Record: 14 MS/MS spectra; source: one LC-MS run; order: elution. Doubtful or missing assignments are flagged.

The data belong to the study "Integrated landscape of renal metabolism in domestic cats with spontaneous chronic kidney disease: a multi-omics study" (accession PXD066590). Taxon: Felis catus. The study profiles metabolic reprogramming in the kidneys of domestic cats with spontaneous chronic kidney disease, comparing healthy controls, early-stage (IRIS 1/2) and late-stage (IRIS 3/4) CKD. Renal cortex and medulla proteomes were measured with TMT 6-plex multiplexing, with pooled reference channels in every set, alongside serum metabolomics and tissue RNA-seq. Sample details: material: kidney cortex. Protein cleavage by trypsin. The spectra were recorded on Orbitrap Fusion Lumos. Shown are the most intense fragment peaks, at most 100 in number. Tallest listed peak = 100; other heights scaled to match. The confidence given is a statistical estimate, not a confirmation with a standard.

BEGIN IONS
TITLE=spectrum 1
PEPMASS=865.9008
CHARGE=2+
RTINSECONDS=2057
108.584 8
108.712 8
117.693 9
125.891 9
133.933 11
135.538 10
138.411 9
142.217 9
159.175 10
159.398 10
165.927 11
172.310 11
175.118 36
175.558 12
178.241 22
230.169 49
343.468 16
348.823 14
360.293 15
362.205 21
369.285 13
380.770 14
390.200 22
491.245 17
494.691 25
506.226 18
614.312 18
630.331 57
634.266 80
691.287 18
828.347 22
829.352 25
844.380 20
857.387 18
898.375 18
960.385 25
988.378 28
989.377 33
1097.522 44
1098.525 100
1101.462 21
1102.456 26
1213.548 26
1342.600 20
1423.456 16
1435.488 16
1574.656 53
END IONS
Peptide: [TMT6plex]-C[Carbamidomethyl]EDGHC[Carbamidomethyl]IPATWR (99%)
Cleavages seen: 7 of 11; Measured neutral mass: 1729.787 Da
Annotation: 175.12 -> y1 | 230.17 -> cleaved tag | 362.21 -> a1 | 390.20 -> b1 | 491.25 -> a2 | 494.69 -> b6^2+ | 630.33 -> y5 | 634.27 -> b3 | 691.29 -> b4 | 828.35 -> b5 | 857.39 -> parent-17^2+ | 960.39 -> a6 | 988.38 -> b6 | 989.38 -> b6 13C | 1097.52 -> y9 | 1101.46 -> b7 | 1102.46 -> b7 13C

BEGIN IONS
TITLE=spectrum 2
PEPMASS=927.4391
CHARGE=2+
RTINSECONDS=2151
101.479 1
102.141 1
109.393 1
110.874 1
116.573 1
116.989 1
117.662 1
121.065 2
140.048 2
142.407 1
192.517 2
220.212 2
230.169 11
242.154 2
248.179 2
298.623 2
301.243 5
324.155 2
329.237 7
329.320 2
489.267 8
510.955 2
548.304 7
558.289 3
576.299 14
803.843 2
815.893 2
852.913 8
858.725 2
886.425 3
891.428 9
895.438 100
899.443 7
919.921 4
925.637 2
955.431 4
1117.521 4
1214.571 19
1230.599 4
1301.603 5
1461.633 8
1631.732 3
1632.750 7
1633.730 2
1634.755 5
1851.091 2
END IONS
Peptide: [TMT6plex]-VC[Carbamidomethyl]SPPEPYAM[Oxidation]QSSR (90%)
Cleavages seen: 5 of 13; Measured neutral mass: 1852.864 Da
Annotation: 230.17 -> cleaved tag | 301.24 -> a1 | 324.16 -> internal-PPE | 329.24 -> b1 | 489.27 -> b2 | 548.30 -> a3 | 558.29 -> b3-18 | 576.30 -> b3 | 891.43 -> y8-64 | 895.44 -> parent-64^2+ | 899.44 -> b6 | 955.43 -> y8 | 1117.52 -> y10-64 | 1214.57 -> y11-64 | 1230.60 -> b9 | 1301.60 -> y12-64 | 1461.63 -> y13-64

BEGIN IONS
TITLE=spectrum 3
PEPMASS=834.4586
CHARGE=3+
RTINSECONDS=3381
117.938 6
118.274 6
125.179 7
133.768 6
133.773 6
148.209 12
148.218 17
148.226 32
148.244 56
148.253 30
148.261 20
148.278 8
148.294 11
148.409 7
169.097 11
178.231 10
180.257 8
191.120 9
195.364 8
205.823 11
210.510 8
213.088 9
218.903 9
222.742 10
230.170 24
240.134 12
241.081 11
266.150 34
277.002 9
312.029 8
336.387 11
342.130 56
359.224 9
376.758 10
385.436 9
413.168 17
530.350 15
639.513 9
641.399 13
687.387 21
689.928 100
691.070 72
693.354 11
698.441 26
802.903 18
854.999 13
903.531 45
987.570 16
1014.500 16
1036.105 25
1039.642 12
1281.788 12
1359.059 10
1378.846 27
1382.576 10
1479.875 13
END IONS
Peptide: [Acetyl]-SETAPPAPAASTPPEK[TMT6plex]PAPGK[TMT6plex] (90%)
Cleavages seen: 9 of 20; Measured neutral mass: 2500.354 Da
Annotation: 230.17 -> cleaved tag | 240.13 -> internal-APA | 241.08 -> b2-18 | 266.15 -> internal-APP | 342.13 -> b3-18 | 413.17 -> b4-18 | 530.35 -> y3 | 641.40 -> y8^2+ | 689.93 -> y9^2+ | 698.44 -> y5 | 855.00 -> y13^2+ | 903.53 -> y14^2+ | 987.57 -> y16^2+ | 1036.11 -> y17^2+ | 1281.79 -> y8 | 1378.85 -> y9 | 1479.88 -> y10

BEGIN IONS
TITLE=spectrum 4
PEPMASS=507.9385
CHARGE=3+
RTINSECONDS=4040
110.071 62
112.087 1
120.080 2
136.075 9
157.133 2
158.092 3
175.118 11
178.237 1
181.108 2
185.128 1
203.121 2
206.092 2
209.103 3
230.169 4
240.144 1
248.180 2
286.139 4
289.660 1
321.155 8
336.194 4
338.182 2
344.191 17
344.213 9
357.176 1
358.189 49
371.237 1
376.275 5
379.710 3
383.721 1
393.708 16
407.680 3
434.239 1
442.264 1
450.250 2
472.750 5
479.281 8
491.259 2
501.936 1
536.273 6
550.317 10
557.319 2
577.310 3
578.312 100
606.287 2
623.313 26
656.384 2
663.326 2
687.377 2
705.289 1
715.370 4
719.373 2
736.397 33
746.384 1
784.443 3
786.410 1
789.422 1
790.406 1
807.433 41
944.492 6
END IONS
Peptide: [TMT6plex]-NYAHALDGLYR (99%)
Cleavages seen: 8 of 10; Measured neutral mass: 1520.794 Da
Annotation: 110.07 -> H immonium | 112.09 -> R-17 immonium | 136.08 -> Y immonium | 157.13 -> internal-AL-28 | 158.09 -> y1-17 | 175.12 -> y1 | 181.11 -> internal-AH-28 | 185.13 -> internal-AL | 209.10 -> internal-AH | 230.17 -> cleaved tag | 286.14 -> internal-LDG | 321.16 -> y2-17 | 338.18 -> y2 | 344.21 -> b1 | 357.18 -> internal-ALDG | 358.19 -> b4^2+ | 393.71 -> b5^2+ | 434.24 -> y3-17 | 450.25 -> b6^2+ | 472.75 -> y8^2+ | 479.28 -> a2 | 491.26 -> y4-17 | 501.94 -> parent-18^3+ | 536.27 -> b8^2+ | 550.32 -> a3 | 578.31 -> b3 | 606.29 -> y5-17 | 623.31 -> y5 | 687.38 -> a4 | 715.37 -> b4 | 719.37 -> y6-17 | 736.40 -> y6 | 786.41 -> b5 | 789.42 -> y7-18 | 790.41 -> y7-17 | 807.43 -> y7 | 944.49 -> y8

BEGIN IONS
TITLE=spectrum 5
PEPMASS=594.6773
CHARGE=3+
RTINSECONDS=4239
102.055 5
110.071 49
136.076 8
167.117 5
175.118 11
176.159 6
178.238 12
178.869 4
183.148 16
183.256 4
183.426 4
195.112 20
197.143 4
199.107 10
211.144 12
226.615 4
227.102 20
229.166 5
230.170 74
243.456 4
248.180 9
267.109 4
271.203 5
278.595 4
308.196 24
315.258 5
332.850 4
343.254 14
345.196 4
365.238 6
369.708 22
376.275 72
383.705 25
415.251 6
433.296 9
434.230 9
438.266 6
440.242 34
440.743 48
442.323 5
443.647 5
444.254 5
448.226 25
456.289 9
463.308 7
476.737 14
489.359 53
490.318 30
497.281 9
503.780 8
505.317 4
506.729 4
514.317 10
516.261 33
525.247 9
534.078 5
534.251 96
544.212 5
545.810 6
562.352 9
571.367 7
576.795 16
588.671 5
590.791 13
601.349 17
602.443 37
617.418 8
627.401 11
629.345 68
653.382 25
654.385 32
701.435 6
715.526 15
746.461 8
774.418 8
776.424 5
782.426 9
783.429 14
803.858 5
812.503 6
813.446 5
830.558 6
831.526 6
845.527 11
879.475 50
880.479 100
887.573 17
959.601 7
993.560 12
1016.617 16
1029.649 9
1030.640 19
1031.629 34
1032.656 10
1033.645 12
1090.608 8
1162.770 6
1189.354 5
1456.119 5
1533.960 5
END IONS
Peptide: [TMT6plex]-DGNLHEGDIILK[TMT6plex] (99%)
Cleavages seen: 10 of 11; Measured neutral mass: 1781.010 Da
Annotation: 102.06 -> E immonium | 110.07 -> H immonium | 230.17 -> cleaved tag | 345.20 -> b1 | 376.28 -> y1 | 383.71 -> b5^2+ | 448.23 -> b6^2+ | 476.74 -> b7^2+ | 489.36 -> y2 | 516.26 -> b3 | 525.25 -> b8-18^2+ | 534.25 -> b8^2+ | 588.67 -> parent-18^3+ | 590.79 -> b9^2+ | 601.35 -> a4 | 602.44 -> y3 | 629.35 -> b4 | 715.53 -> y4 | 830.56 -> y5 | 887.57 -> y6 | 1016.62 -> y7

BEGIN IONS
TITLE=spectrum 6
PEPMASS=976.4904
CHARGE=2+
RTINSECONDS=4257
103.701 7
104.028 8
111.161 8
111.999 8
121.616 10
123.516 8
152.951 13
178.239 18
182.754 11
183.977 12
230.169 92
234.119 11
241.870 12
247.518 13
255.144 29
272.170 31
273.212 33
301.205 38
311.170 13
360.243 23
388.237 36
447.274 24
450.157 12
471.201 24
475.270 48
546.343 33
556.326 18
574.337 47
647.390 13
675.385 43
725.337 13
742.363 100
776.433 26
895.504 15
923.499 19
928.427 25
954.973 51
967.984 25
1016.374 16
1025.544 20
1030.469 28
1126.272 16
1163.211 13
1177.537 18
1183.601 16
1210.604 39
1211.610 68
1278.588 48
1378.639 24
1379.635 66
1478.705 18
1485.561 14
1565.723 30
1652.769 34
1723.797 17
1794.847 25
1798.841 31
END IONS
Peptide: [TMT6plex]-ASSVTTFTGEPNVC[Carbamidomethyl]PR (99%)
Cleavages seen: 10 of 15; Measured neutral mass: 1950.966 Da
Annotation: 230.17 -> cleaved tag | 255.14 -> y2-17 | 272.17 -> y2 | 273.21 -> a1 | 301.21 -> b1 | 311.17 -> internal-PNV | 360.24 -> a2 | 388.24 -> b2 | 447.27 -> a3 | 471.20 -> internal-PNVC[Carbamidomethyl] | 475.27 -> b3 | 546.34 -> a4 | 556.33 -> b4-18 | 574.34 -> b4 | 647.39 -> a5 | 675.39 -> b5 | 725.34 -> y6-17 | 742.36 -> y6 | 776.43 -> b6 | 895.50 -> a7 | 923.50 -> b7 | 928.43 -> y8 | 1210.60 -> b10 | 1378.64 -> y12

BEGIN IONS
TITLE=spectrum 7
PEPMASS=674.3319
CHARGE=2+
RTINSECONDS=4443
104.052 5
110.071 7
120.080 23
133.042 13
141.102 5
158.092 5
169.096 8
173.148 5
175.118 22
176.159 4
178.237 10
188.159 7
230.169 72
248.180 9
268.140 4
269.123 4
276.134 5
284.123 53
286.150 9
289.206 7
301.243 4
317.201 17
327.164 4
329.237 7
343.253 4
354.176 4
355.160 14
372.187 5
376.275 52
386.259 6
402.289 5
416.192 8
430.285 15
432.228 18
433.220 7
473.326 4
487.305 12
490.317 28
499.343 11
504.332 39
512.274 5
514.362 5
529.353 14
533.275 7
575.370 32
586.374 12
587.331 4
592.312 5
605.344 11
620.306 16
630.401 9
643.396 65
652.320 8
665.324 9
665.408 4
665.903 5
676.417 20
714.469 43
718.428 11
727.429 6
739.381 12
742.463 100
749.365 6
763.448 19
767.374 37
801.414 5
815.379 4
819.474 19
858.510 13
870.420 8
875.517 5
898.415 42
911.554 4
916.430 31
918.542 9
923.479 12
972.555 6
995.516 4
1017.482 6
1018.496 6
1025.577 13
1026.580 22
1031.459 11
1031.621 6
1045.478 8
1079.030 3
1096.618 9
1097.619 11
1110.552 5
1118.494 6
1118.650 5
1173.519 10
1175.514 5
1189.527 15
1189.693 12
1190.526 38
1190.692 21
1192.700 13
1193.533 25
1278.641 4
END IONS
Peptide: [TMT6plex]-SDTSFMFQR (99%)
Cleavages seen: 8 of 8; Measured neutral mass: 1346.649 Da
Annotation: 104.05 -> M immonium | 120.08 -> F immonium | 158.09 -> y1-17 | 175.12 -> y1 | 230.17 -> cleaved tag | 286.15 -> y2-17 | 289.21 -> a1 | 317.20 -> b1 | 432.23 -> b2 | 433.22 -> y3-17 | 533.28 -> b3 | 592.31 -> a4 | 620.31 -> b4 | 665.32 -> parent-18^2+ | 739.38 -> a5 | 749.37 -> b5-18 | 767.37 -> b5 | 815.38 -> y6 | 870.42 -> a6 | 898.42 -> b6 | 916.43 -> y7 | 1017.48 -> a7 | 1031.46 -> y8 | 1045.48 -> b7

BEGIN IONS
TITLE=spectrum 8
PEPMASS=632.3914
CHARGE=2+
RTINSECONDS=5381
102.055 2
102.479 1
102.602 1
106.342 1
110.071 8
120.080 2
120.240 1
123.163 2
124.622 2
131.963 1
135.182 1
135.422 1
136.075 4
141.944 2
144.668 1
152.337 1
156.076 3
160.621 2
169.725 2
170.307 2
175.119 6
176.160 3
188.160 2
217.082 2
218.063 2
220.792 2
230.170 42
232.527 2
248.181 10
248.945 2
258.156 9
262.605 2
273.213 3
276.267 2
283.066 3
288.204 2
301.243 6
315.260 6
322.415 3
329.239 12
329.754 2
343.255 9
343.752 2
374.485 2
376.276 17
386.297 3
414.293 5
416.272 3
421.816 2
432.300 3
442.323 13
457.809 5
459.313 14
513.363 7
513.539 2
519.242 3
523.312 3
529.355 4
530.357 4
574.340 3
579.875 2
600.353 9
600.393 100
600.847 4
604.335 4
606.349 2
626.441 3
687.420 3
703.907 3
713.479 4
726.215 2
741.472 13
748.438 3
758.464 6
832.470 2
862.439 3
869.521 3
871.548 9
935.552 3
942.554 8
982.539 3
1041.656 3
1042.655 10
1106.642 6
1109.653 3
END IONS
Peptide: [TMT6plex]-VLALDM[Oxidation]K[TMT6plex] (98%)
Cleavages seen: 6 of 6; Measured neutral mass: 1262.768 Da
Annotation: 230.17 -> cleaved tag | 301.24 -> a1 | 329.24 -> b1 | 376.28 -> y1 | 442.32 -> b2 | 459.31 -> y2-64 | 513.36 -> b3 | 523.31 -> y2 | 574.34 -> y3-64 | 600.39 -> parent-64^2+ | 626.44 -> b4 | 687.42 -> y4-64 | 713.48 -> a5 | 741.47 -> b5 | 758.46 -> y5-64 | 871.55 -> y6-64 | 935.55 -> y6

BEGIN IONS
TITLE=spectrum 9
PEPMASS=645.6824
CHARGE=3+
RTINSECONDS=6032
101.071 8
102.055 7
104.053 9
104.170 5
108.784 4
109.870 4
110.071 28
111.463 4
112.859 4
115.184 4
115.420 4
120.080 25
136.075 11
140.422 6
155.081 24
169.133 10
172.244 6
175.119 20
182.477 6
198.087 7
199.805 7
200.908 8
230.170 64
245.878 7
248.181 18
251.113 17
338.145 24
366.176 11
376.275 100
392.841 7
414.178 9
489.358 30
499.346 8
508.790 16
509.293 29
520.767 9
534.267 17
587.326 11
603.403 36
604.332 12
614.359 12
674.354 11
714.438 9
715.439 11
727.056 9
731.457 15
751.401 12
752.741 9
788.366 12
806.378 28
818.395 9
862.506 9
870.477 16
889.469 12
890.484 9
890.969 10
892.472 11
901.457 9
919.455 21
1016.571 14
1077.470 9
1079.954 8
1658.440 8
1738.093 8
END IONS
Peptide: [Acetyl]-AHSPVQSGLPGMQNLK[TMT6plex] (99%)
Cleavages seen: 10 of 15; Measured neutral mass: 1934.025 Da
Annotation: 101.07 -> Q immonium | 104.05 -> M immonium | 110.07 -> H immonium | 155.08 -> internal-PG | 230.17 -> cleaved tag | 251.11 -> b2 | 338.15 -> b3 | 366.18 -> b7-18^2+ | 376.28 -> y1 | 414.18 -> internal-PGMQ | 489.36 -> y2 | 508.79 -> y7^2+ | 534.27 -> b5 | 603.40 -> y3 | 714.44 -> y4-17 | 731.46 -> y4 | 788.37 -> b8-18 | 806.38 -> b8 | 862.51 -> y5 | 901.46 -> b9-18 | 919.46 -> b9 | 1016.57 -> y7

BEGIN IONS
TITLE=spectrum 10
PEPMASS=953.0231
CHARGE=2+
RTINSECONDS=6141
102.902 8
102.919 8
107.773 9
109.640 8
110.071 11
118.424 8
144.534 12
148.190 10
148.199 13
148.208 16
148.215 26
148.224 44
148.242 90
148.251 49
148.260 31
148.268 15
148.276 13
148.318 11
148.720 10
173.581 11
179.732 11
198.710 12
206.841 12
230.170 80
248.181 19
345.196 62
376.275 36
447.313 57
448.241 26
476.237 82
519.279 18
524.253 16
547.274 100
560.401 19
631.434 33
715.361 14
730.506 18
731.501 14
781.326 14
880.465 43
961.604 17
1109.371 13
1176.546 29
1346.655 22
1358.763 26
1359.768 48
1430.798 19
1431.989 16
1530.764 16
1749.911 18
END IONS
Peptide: [TMT6plex]-DMAPATETEVALAK[TMT6plex] (99%)
Cleavages seen: 9 of 13; Measured neutral mass: 1904.032 Da
Annotation: 230.17 -> cleaved tag | 345.20 -> b1 | 376.28 -> y1 | 447.31 -> y2 | 448.24 -> a2 | 476.24 -> b2 | 519.28 -> a3 | 547.27 -> b3 | 560.40 -> y3 | 631.43 -> y4 | 715.36 -> b5 | 730.51 -> y5 | 1358.76 -> y11

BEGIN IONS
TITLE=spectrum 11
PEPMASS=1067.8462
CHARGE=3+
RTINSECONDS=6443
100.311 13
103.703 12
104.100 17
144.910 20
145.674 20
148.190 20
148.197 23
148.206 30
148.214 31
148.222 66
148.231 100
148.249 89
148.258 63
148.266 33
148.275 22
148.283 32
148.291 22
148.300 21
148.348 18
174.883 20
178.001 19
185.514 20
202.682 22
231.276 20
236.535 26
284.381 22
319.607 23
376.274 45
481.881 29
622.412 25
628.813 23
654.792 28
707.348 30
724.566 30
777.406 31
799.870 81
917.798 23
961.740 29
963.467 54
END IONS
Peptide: [TMT6plex]-GGNVGYGEPSHQADVVMSM[Oxidation]STDDFVK[TMT6plex] (30%); else [TMT6plex]-GGNVGYGEPSHQADVVM[Oxidation]SMSTDDFVK[TMT6plex] (30%)
Same sequence; the site is what is uncertain.
Measured neutral mass: 3200.517 Da
Annotation for the first candidate: 376.27 -> y1 | 622.41 -> y3 | 777.41 -> b6 | 799.87 -> b14^2+ | 963.47 -> b8

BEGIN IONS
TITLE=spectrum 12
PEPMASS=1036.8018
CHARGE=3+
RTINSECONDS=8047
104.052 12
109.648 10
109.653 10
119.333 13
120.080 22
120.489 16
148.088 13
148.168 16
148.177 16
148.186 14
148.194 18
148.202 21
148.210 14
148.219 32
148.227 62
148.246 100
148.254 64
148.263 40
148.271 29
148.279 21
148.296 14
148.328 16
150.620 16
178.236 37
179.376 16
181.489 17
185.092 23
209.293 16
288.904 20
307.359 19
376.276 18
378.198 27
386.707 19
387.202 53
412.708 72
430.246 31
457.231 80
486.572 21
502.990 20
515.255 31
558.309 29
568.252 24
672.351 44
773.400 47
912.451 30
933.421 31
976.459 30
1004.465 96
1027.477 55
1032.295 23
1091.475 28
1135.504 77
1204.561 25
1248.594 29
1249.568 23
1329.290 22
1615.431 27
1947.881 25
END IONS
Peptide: [TMT6plex]-EAQNTC[Carbamidomethyl]AMLTTFNEIDM[Oxidation]SNIQEM[Oxidation]R (90%)
Cleavages seen: 8 of 23; Measured neutral mass: 3107.384 Da
Annotation: 104.05 -> M immonium | 120.08 -> F immonium | 430.25 -> b2 | 515.26 -> y4-64 | 558.31 -> b3 | 672.35 -> b4 | 773.40 -> b5 | 933.42 -> b6 | 1004.47 -> b7 | 1091.48 -> y9-64 | 1135.50 -> b8 | 1204.56 -> y10-64 | 1248.59 -> b9

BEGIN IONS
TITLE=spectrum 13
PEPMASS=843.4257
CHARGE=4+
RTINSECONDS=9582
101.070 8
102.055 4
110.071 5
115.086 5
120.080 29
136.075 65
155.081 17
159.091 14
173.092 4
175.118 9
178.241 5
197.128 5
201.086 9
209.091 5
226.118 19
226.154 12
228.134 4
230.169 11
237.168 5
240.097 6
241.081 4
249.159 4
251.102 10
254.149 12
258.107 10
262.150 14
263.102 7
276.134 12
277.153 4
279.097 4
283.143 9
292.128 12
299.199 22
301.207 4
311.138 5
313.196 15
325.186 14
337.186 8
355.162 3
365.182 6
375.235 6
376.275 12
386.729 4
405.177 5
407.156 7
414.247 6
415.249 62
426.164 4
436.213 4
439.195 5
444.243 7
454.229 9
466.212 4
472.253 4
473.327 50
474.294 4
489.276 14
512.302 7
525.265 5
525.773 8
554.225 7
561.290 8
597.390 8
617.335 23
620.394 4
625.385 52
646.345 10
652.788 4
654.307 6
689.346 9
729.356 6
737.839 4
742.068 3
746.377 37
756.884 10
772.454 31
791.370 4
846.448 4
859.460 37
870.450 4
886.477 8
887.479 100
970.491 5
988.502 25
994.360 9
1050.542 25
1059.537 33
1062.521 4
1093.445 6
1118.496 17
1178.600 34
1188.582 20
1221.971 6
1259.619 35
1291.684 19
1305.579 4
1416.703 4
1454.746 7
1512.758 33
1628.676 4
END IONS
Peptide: [TMT6plex]-ANPIFDYQLYFQEPGVAEAELEQNLSR (99%)
Cleavages seen: 22 of 26; Measured neutral mass: 3369.674 Da
Annotation: 101.07 -> Q immonium | 102.06 -> E immonium | 120.08 -> F immonium | 136.08 -> Y immonium | 155.08 -> internal-PG | 173.09 -> internal-AE-28 | 175.12 -> y1 | 201.09 -> internal-AE | 228.13 -> internal-NL | 230.17 -> cleaved tag | 240.10 -> internal-QE-18 | 249.16 -> internal-LY-28 | 251.10 -> internal-DY-28 | 254.15 -> internal-PGV | 258.11 -> internal-QE | 262.15 -> y2 | 263.10 -> internal-FD | 276.13 -> internal-FQ | 277.15 -> internal-LY | 279.10 -> internal-DY | 283.14 -> internal-YF-28 | 292.13 -> internal-YQ | 301.21 -> b1 | 311.14 -> internal-YF | 325.19 -> internal-NPI | 355.16 -> internal-QEP | 365.18 -> y6-17^2+ | 375.24 -> y3 | 405.18 -> internal-FQE | 407.16 -> internal-DYQ | 415.25 -> b2 | 426.16 -> internal-FDY | 439.20 -> internal-YFQ | 454.23 -> internal-PGVAE | 472.25 -> y4-17 | 489.28 -> y4 | 512.30 -> b3 | 525.27 -> internal-PGVAEA | 554.23 -> internal-FDYQ | 597.39 -> a4 | 617.34 -> y5 | 625.39 -> b4 | 729.36 -> y6-17 | 746.38 -> y6 | 756.88 -> y14^2+ | 772.45 -> b5 | 859.46 -> y7 | 870.45 -> b6-17 | 887.48 -> b6 | 970.49 -> y8-18 | 988.50 -> y8 | 1050.54 -> b7 | 1059.54 -> y9 | 1178.60 -> b8 | 1188.58 -> y10 | 1259.62 -> y11 | 1291.68 -> b9 | 1454.75 -> b10 | 1512.76 -> y14

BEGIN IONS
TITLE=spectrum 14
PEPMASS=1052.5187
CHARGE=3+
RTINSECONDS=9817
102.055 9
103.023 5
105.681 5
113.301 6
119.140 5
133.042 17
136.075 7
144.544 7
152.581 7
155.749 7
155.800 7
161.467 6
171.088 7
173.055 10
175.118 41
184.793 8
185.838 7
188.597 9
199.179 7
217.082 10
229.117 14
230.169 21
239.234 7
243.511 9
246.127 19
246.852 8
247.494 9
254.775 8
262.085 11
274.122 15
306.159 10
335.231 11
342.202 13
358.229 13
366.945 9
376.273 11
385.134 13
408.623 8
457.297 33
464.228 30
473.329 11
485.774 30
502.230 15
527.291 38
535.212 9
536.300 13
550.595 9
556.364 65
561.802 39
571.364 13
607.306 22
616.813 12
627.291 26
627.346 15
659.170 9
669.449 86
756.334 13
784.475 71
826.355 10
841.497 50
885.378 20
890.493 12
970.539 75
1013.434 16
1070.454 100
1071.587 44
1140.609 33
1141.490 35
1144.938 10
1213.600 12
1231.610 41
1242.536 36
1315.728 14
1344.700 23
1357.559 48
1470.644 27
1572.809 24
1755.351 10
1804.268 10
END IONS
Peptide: [TMT6plex]-QVVIDGETC[Carbamidomethyl]LLDILDTAGQEEYSAMR (99%)
Cleavages seen: 23 of 25; Measured neutral mass: 3154.534 Da
Annotation: 102.06 -> E immonium | 133.04 -> C(cam) immonium | 136.08 -> Y immonium | 173.06 -> internal-DG | 175.12 -> y1 | 217.08 -> internal-DT | 229.12 -> internal-ID | 230.17 -> cleaved tag | 246.13 -> internal-C[Carbamidomethyl]L-28 | 262.09 -> internal-TC[Carbamidomethyl] | 274.12 -> internal-C[Carbamidomethyl]L | 306.16 -> y2 | 342.20 -> internal-LLD | 358.23 -> b1 | 457.30 -> b2 | 464.23 -> y4 | 502.23 -> internal-C[Carbamidomethyl]LLD | 556.36 -> b3 | 627.29 -> y5 | 669.45 -> b4 | 756.33 -> y6 | 784.48 -> b5 | 841.50 -> b6 | 885.38 -> y7 | 970.54 -> b7 | 1013.43 -> y8 | 1070.45 -> y9 | 1071.59 -> b8 | 1141.49 -> y10 | 1213.60 -> b9-18 | 1231.61 -> b9 | 1242.54 -> y11 | 1344.70 -> b10 | 1357.56 -> y12 | 1470.64 -> y13 | 1572.81 -> b12